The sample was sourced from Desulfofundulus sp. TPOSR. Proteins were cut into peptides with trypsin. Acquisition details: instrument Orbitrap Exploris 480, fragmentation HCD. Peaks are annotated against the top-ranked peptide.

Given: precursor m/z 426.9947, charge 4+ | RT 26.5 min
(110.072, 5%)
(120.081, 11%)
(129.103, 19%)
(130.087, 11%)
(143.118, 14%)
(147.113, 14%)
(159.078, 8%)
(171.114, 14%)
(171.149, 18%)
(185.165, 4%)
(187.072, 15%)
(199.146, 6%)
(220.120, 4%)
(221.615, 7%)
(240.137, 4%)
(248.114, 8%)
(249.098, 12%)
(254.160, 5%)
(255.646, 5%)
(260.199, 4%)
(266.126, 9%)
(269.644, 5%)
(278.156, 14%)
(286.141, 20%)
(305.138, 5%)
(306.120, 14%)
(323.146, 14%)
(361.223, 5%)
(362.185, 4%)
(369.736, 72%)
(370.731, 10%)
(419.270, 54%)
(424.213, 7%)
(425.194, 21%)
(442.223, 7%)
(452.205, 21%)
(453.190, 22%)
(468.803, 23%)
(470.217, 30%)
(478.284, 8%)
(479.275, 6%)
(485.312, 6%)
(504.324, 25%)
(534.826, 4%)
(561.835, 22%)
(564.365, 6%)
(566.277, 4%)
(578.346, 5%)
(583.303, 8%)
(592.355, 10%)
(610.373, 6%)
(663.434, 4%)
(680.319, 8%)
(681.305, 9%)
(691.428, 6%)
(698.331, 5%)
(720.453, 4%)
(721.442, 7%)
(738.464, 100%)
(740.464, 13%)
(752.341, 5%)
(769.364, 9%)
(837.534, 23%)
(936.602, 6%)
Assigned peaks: 147.113 = y1 +K, 260.199 = y2 +L, 485.312 = y4 +PQ, 738.464 = y6 +PR, 369.736 = y6++, 837.534 = y7 +V, 419.270 = y7++, 936.602 = y8 +V, 468.803 = y8++, 504.324 = y9++ +A, 561.835 = y10++ +D, 266.126 = b2 +QH, 323.146 = b3 +G, 470.217 = b4 +F, 583.303 = b5 +I, 698.331 = b6 +D, 769.364 = b7 +A, 129.103 = y1-H2O, 130.087 = y1-NH3, 721.442 = y6-NH3, 361.223 = y6-NH3++, 248.114 = b2-H2O, 249.098 = b2-NH3, 305.138 = b3-H2O, 306.120 = b3-NH3, 452.205 = b4-H2O, 453.190 = b4-NH3, 566.277 = b5-NH3, 680.319 = b6-H2O, 681.305 = b6-NH3, 752.341 = b7-NH3, 442.223 = a4, 143.118 = internal AV-CO, 159.078 = internal DA-CO, 171.114 = internal AV, 171.149 = internal VV-CO, 187.072 = internal DA, 199.146 = internal VV, 254.160 = internal PR, 286.141 = internal DAV, 479.275 = internal PRPQ, 592.355 = internal PRPQL, 110.072 = imm(H), 120.081 = imm(F)
Candidate peptides:
1. QHGFIDAVVPRPQLK	99%
PTMs: none
Molecular formula: C78H125N23O20
Share of listed intensity explained: 83%
Protein: Acetyl-coenzyme A carboxylase carboxyl transferase subunit beta (accD, A0A1M6K740)
Residues: 253-267
Measured neutral mass: 1703.950 Da